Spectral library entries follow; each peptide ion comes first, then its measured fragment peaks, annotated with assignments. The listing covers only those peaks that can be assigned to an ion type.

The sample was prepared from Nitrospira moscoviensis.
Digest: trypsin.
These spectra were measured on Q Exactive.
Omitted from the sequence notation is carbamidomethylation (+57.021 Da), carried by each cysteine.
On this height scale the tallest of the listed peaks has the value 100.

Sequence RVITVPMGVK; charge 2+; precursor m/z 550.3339
84.081 41 imm K-NH3
86.097 12 imm L/I
129.102 66 y1-H2O
130.086 60 y1-NH3
147.112 100 y1
246.181 13 y2
286.120 24 PMG internal
303.200 25 y3
333.718 18 b6++
385.190 7 VPMG internal
470.308 14 b4
531.294 26 y5
541.823 8 prec-NH3++
569.374 62 b5
769.467 13 a7
797.461 8 b7
826.484 14 y8-H2O
837.455 5 b8-NH3
854.485 62 b8
925.560 41 y9-H2O
953.546 14 b9
P(correct): 0.99

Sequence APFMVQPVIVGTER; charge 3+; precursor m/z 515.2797
112.087 12 imm R-NH3
120.080 68 imm F
141.102 12 a2
158.092 16 y1-NH3
169.096 17 b2
175.118 93 y1
287.134 10 y2-NH3
316.163 17 b3
376.169 20 PFM internal
405.208 9 y3
444.219 11 y4-H2O
445.205 14 y4-NH3
462.228 95 y4
475.235 16 PFMV internal
518.275 16 a5
546.273 44 b5
561.296 100 y5
657.301 10 b6-NH3
P(correct): 0.99

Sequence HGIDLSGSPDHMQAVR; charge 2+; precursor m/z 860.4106
175.118 30 y1
195.087 100 b2
286.139 16 GID internal
290.159 33 b3-H2O
308.171 32 b3
423.195 60 b4
508.287 20 a5
536.284 18 b5
604.322 13 y5
741.382 76 y6
851.401 17 prec-H2O++
953.460 30 y8
1040.505 14 y9
1097.516 47 y10
1184.544 42 y11
1297.636 22 y12
1412.642 18 y13
1413.656 20 y13 isotope
1582.758 19 y15
P(correct): 0.99

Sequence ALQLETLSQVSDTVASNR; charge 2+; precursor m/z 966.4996
157.132 29 a2
175.118 32 y1
185.128 36 b2
214.153 7 LQ-CO internal
215.138 7 TL internal
216.095 11 SQ internal
242.148 26 LQ internal
289.161 8 y2
313.185 75 b3
371.191 19 QLE internal
376.192 21 y3
426.270 20 b4
447.228 43 y4
546.297 8 y5
555.309 8 b5
638.350 15 b6-H2O
647.344 61 y6
751.430 10 b7-H2O
762.370 15 y7
849.400 63 y8
948.463 46 y9
1058.507 10 y10-H2O
1076.526 17 y10
1163.558 100 y11
1276.639 28 y12
1377.693 50 y13
1506.734 33 y14
1619.826 18 y15
P(correct): 0.99